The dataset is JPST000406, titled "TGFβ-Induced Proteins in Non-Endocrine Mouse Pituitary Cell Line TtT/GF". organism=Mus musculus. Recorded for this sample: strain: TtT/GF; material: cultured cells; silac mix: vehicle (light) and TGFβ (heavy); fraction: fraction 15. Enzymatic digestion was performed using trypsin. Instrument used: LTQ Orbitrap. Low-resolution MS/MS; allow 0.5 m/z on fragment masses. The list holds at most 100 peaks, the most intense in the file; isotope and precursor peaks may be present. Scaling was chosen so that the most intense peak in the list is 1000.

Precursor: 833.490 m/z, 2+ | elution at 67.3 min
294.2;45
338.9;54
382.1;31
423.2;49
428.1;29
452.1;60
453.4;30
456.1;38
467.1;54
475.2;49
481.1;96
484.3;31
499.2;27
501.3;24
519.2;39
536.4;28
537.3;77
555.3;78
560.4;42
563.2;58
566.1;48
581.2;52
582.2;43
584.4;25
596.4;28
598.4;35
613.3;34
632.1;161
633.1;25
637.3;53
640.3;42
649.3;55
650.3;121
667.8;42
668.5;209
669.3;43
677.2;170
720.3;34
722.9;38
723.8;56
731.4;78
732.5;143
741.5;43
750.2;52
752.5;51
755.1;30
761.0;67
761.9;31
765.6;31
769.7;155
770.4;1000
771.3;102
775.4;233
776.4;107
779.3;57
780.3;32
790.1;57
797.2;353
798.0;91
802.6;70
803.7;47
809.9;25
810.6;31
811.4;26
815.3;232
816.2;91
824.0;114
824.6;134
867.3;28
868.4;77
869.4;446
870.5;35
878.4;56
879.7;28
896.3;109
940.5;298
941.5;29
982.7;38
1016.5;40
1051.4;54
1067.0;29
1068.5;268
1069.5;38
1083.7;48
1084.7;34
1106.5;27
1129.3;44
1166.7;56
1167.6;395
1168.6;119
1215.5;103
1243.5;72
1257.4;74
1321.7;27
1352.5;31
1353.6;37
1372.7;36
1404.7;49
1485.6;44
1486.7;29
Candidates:
1) ALQSVVQAVPLHELR[Label:13C(6)]	secure, 99%
Elemental formula: C68[13C]6H126N22O21; Monoisotopic mass: 1664.9669 Da; Explained intensity: 54%; Cleavages seen: 8 of 14; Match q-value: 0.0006; Protein match: 26S proteasome non-ATPase regulatory subunit 5 (Psmd5, Q8BJY1); Location: 24-38
Peak annotations:
- 294.2: y2 +LR[Label:13C(6)]
- 423.2: y3 +E
- 770.4: y6 +PLH
- 869.4: y7 +V
- 940.5: y8 +A
- 1068.5: y9 +Q
- 1167.6: y10 +V
- 1353.6: y12 +SV
- 677.2: y12++
- 499.2: b5
- 598.4: b6 +V
- 797.2: b8 +QA
- 896.3: b9 +V
- 1243.5: b12 +PLH
- 1372.7: b13 +E
- 668.5: y12-H2O++
- 732.5: y13-H2O++
- 382.1: b4-H2O
- 481.1: b5-H2O
- 581.2: b6-NH3
- 779.3: b8-H2O
- 878.4: b9-H2O
- 868.4: a9
- 1215.5: a12
- 824.6: prec-H2O++
- 771.3: y6 isotope
- 870.5: y7 isotope
- 941.5: y8 isotope
- 1069.5: y9 isotope
- 1168.6: y10 isotope